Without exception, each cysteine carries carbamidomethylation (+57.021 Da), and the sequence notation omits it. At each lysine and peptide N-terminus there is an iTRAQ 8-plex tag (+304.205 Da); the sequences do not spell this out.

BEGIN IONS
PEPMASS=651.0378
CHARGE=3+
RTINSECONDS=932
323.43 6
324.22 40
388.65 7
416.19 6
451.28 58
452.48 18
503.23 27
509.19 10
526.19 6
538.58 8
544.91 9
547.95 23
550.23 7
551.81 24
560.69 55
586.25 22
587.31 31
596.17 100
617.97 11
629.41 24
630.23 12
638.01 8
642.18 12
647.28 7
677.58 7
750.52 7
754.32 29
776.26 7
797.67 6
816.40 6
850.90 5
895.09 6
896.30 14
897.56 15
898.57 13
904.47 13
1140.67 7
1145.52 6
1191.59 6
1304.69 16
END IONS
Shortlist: {"ENEVQTDAIPVK": "confident"}
PTMs: only the fixed ones
Elemental formula: C71[13C]14H143N21[15N]2O28
Calculated monoisotopic mass: 1950.0883 Da
Intensity explained: 56%
Bonds covered: 7 of 11
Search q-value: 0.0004
From protein: Nucleoporin NUP159 (NUP159, P40477)
Location: 1132-1143
Identified fragments:
ion	m/z
y1	451.28
y3^2+	324.22
y5^2+	416.19
y9^2+	638.01
b5	904.47
b6^2+	503.23
b7^2+	560.69
b8	1191.59
b8^2+	596.17
b9	1304.69
y11-H2O^2+	750.52
b7-H2O^2+	551.81
b8-H2O^2+	587.31

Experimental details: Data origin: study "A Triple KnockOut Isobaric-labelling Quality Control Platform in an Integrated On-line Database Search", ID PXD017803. This sample is of Saccharomyces cerevisiae origin. The study presents a quality control platform for isobaric-tag (TMTpro) quantification built on a Triple Knock-Out yeast digest standard, in which knockout channels reveal ratio compression from ion interference. Labelled standard digests are acquired with different acquisition methods to compare interference and instrument performance. Proteolytic enzyme: trypsin. Method used for fragmentation: CID. Low-resolution MS/MS; allow 0.5 m/z on fragment masses.